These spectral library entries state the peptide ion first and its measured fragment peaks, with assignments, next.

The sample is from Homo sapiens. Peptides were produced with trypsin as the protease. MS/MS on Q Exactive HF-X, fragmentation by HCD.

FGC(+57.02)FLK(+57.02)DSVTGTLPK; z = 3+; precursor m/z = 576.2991
```
120.081, Intensität 100 immonium F
244.165, Intensität 51 y2
732.317, Intensität 29
616.368, Intensität 27 y6
882.508, Intensität 26
731.322, Intensität 25
618.235, Intensität 23
730.320, Intensität 23
769.425, Intensität 22
881.513, Intensität 22
768.422, Intensität 21
136.076, Intensität 21
617.231, Intensität 20
365.124, Intensität 16 b3
133.043, Intensität 14 immonium C(cam)
656.341, Intensität 14
129.102, Intensität 12 y1-H2O
205.097, Intensität 11 b2
226.155, Intensität 11 y2-H2O
110.071, Intensität 11
389.182, Intensität 11
397.256, Intensität 10
713.292, Intensität 10
790.413, Intensität 10 y14++
655.342, Intensität 10
177.102, Intensität 9 a2
159.112, Intensität 9
623.319, Intensität 9
704.325, Intensität 9
147.112, Intensität 8 y1
600.216, Intensität 8
199.181, Intensität 8
526.298, Intensität 8
790.902, Intensität 8 b14++
551.809, Intensität 8 y10++
223.107, Intensität 7
186.124, Intensität 7
917.493, Intensität 7 y9
736.401, Intensität 7
703.327, Intensität 6
515.319, Intensität 6 y5
996.599, Intensität 6
312.100, Intensität 6
214.785, Intensität 6
622.317, Intensität 6
355.071, Intensität 6
251.149, Intensität 6
509.234, Intensität 6
141.102, Intensität 6
715.430, Intensität 6 y7
698.266, Intensität 6
735.396, Intensität 6
617.352, Intensität 6
827.379, Intensität 5
845.410, Intensität 5
687.298, Intensität 5
681.880, Intensität 5 y12++
175.119, Intensität 5
478.215, Intensität 5 int. GC(+57.02)FL
782.381, Intensität 5 b14-NH3++
844.401, Intensität 5
260.085, Intensität 5
624.330, Intensität 5
669.280, Intensität 5
```
Confidence: fairly confident

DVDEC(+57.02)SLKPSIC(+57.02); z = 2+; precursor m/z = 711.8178
```
985.521, Intensität 100
179.049, Intensität 79 y1
187.107, Intensität 64 a2
476.214, Intensität 57 y4
212.103, Intensität 53
133.043, Intensität 38 immonium C(cam)
129.102, Intensität 34
215.102, Intensität 28 b2
136.075, Intensität 27
604.308, Intensität 26 y5
292.132, Intensität 23 y2
245.077, Intensität 21
162.022, Intensität 20
964.449, Intensität 20 y8
302.404, Intensität 19
280.165, Intensität 18
326.148, Intensität 18
330.127, Intensität 17 b3
639.298, Intensität 17
309.117, Intensität 16
439.227, Intensität 16
493.262, Intensität 16
302.439, Intensität 15
173.127, Intensität 15
1208.516, Intensität 15 y10
120.081, Intensität 14
888.461, Intensität 14
1098.603, Intensität 14
169.098, Intensität 14
545.284, Intensität 14
226.118, Intensität 13
298.179, Intensität 13
186.124, Intensität 12
110.072, Intensität 11
159.092, Intensität 11
343.143, Intensität 11
175.118, Intensität 11
226.155, Intensität 10
586.318, Intensität 10
219.145, Intensität 10
201.123, Intensität 10
426.271, Intensität 10 int. SLKP
641.062, Intensität 10
685.768, Intensität 10
185.093, Intensität 10
487.695, Intensität 10
325.189, Intensität 9
```
Confidence: confident